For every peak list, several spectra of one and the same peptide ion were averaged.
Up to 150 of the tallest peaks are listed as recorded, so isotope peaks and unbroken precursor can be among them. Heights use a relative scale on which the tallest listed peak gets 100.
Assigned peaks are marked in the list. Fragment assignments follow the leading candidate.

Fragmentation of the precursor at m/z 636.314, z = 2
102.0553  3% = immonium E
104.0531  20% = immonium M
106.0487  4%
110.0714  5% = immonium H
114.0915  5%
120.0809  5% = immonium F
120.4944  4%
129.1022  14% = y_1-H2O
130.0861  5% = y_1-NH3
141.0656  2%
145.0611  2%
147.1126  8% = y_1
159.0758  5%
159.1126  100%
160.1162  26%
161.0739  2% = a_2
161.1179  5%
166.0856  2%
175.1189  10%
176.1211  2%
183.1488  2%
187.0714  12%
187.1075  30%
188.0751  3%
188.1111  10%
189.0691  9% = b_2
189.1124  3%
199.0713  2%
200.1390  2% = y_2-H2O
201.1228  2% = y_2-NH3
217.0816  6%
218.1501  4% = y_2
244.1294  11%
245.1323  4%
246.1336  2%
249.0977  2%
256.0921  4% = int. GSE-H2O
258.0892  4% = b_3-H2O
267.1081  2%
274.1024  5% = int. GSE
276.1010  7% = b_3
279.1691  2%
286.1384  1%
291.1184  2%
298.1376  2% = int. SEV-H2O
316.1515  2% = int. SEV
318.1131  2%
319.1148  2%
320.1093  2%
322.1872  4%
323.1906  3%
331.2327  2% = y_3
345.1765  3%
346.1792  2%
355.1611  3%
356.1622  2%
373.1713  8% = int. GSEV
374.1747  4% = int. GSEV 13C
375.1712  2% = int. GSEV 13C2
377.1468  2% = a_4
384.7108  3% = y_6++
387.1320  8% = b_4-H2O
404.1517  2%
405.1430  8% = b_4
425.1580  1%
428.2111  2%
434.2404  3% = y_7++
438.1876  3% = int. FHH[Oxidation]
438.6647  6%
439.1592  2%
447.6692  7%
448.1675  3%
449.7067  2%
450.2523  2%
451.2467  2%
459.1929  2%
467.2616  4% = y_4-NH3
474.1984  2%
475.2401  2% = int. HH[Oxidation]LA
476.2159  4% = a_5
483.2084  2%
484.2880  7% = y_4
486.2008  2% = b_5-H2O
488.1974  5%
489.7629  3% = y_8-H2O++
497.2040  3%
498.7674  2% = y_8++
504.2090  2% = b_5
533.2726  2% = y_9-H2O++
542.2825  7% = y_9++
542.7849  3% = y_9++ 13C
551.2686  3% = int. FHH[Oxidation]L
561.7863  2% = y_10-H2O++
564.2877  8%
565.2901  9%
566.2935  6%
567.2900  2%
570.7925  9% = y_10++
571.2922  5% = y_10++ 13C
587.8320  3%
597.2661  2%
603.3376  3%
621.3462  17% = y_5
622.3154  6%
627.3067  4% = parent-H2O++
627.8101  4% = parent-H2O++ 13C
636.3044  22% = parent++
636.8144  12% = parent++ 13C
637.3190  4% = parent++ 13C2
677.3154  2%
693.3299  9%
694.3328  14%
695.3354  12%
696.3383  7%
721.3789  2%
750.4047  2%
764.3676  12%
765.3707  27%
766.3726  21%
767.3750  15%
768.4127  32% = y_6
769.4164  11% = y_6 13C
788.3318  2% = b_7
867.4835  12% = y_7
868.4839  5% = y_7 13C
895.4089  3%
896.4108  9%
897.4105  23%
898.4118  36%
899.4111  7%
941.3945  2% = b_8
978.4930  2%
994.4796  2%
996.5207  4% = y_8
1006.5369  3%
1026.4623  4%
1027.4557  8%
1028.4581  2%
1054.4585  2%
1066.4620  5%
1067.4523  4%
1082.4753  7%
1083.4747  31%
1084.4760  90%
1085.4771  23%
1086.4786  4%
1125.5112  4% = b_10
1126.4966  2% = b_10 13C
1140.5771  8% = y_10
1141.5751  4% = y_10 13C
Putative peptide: MGSEVFHH[Oxidation]LAK
Certainty: 0.95
Other candidates: none in contention
Formula: C56H86N16O16S | Calculated mass: 1270.6128 Da | Backbone bonds with an ion: 10 of 10 | Protein: Enolase (eno, P0A6P9) | Species: Escherichia coli

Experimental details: Species sampled: Escherichia coli. Peptides were fragmented with HCD.